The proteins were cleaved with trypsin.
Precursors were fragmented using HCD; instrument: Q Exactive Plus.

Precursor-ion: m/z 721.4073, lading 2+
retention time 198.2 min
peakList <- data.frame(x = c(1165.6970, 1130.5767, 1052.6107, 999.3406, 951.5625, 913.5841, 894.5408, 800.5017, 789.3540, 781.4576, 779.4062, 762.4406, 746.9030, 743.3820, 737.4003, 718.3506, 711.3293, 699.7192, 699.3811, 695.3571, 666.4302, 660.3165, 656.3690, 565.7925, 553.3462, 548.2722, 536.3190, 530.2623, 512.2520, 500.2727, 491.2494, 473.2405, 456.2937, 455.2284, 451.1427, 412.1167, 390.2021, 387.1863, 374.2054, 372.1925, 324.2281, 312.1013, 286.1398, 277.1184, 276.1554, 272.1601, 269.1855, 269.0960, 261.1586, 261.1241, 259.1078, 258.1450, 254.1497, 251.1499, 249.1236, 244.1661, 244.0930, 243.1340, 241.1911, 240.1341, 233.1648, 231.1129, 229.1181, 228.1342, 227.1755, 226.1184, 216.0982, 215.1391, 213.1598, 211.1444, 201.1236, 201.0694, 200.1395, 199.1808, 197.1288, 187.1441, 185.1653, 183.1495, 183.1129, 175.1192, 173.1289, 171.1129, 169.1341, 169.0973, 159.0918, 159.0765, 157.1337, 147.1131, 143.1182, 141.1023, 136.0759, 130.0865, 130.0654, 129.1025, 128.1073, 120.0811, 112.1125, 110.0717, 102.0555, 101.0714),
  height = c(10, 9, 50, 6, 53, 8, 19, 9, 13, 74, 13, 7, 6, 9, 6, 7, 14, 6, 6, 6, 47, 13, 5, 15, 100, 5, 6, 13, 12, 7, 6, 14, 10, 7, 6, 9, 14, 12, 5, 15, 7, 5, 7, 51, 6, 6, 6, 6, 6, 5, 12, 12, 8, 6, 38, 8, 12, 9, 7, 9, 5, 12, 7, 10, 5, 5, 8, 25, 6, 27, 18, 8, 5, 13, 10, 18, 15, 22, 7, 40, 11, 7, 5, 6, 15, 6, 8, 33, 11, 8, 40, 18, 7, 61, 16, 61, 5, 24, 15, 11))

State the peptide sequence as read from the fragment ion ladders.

The precursor ion at m/z 721.4073 carries charge 2+, so its neutral mass is 1440.800 Da.

y series, C-terminal end first, starting from the mass of water plus a proton (19.018):
y1 175.1192: +156.1014 = R
y? 456.2937: +281.1745 = a gap, left open
y? 553.3462: +97.0525 = P
y? 666.4302: +113.0840 = L/I
y? 781.4576: +115.0274 = D
y? 894.5408: +113.0832 = L/I
y? 951.5625: +57.0217 = G
y? 1052.6107: +101.0482 = T
y? 1165.6970: +113.0863 = L/I
From the last y ion to the intact peptide (MH+): 276.11 = a gap that could be E + F

The b ions, taken from the N-terminus, build up from a proton (1.007):
b2 277.1184: +276.1111 = a gap that could be E + F
b3 390.2021: +113.0837 = L/I
b4 491.2494: +101.0473 = T
b5 548.2722: +57.0228 = G

Reading, N- to C-terminus: <276.1111>LTGLDLP<281.1745>R (unresolved stretches are given as masses). I and L are not distinguished.

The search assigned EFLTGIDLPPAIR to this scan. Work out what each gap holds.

276.1111: EF, 276.111 by calculation
281.1745: PAI, 281.174 by calculation
Whole peptide: calculated 1440.798 Da, measured 1440.800.

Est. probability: 0.99
Fragment matches: [(102.0555, "a1"), (120.0811, "imm(F)"), (141.1023, "internal PA-CO"), (143.1182, "internal GI-CO"), (159.0765, "internal TG"), (169.0973, "internal PA"), (171.1129, "internal GI"), (175.1192, "y1"), (183.1495, "internal LP-CO"), (187.1441, "internal LT-CO"), (197.1288, "internal LT-H2O"), (201.1236, "internal ID-CO"), (211.1444, "internal LP"), (215.1391, "internal LT"), (229.1181, "internal ID"), (233.1648, "internal FL-CO"), (249.1236, "a2"), (254.1497, "internal LTG-H2O"), (259.1078, "b2-H2O"), (261.1586, "internal FL"), (272.1601, "internal LTG"), (277.1184, "b2"), (286.1398, "internal GID"), (372.1925, "b3-H2O"), (387.1863, "internal TGID"), (390.2021, "b3"), (456.2937, "y4"), (473.2405, "b4-H2O"), (491.2494, "b4"), (530.2623, "b5-H2O"), (536.3190, "y5-NH3"), (548.2722, "b5"), (553.3462, "y5"), (666.4302, "y6"), (781.4576, "y7"), (894.5408, "y8"), (951.5625, "y9"), (1052.6107, "y10"), (1165.6970, "y11")]